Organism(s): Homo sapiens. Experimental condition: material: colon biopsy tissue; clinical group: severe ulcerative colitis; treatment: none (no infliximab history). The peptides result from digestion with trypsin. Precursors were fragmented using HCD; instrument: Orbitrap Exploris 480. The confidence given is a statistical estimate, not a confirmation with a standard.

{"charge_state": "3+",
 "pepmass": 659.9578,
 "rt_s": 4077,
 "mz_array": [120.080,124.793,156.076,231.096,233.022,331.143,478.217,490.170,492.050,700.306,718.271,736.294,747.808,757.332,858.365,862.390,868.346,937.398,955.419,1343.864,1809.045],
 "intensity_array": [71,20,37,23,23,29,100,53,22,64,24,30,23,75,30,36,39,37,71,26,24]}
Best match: EEFC[Carbamidomethyl]GLLSSPTGPLSSC[Carbamidomethyl]H
Probability: 90%
Molecular formula: C83H128N22O30S2
Error: -4.7 ppm
Backbone bonds with an ion: 6 of 17
Peptide ends: one end was not made by the enzyme
Fragment matches:
120.080 immonium F
156.076 y1+
231.096 a2+
331.143 int. C[Carbamidomethyl]GL
478.217 y9++
490.170 y4+
700.306 y6+
736.294 b6+
757.332 y7+
955.419 y9+